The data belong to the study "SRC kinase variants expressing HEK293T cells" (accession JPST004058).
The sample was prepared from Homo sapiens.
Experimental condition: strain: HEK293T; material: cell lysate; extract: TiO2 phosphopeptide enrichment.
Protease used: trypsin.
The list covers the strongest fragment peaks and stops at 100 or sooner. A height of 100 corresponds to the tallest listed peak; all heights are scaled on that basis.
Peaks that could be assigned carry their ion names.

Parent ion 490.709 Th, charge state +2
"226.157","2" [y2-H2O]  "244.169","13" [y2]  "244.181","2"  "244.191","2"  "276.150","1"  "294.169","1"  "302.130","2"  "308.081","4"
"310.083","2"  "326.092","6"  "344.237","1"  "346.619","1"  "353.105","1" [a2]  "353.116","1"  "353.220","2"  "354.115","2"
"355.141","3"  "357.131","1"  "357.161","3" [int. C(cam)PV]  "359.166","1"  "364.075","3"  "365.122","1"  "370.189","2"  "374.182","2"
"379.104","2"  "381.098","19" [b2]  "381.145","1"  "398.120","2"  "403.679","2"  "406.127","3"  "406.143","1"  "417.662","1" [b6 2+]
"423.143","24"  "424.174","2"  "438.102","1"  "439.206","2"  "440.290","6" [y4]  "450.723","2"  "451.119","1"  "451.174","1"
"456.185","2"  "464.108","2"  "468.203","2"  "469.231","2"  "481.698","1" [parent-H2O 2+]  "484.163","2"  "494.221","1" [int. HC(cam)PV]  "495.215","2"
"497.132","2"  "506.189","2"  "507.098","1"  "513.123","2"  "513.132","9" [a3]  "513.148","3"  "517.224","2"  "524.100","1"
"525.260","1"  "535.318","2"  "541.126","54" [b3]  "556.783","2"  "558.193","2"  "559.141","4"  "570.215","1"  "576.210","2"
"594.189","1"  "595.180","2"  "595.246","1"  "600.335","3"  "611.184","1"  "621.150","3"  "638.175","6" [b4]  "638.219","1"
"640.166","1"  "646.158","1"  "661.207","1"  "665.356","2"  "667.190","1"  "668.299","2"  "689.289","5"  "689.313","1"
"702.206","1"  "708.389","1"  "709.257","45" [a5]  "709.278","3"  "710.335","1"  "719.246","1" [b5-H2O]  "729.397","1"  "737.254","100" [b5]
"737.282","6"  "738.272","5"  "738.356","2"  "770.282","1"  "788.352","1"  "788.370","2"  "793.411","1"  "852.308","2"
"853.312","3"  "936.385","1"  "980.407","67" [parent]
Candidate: Y(ph)HC(cam)PVPK
Reliability: high
Mods: phosphorylation on Y1 and carbamidomethylation on C3; Backbone bonds with an ion: 5 of 6; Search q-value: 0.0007; Organism: Homo sapiens; Order taken from the database: Y1-H2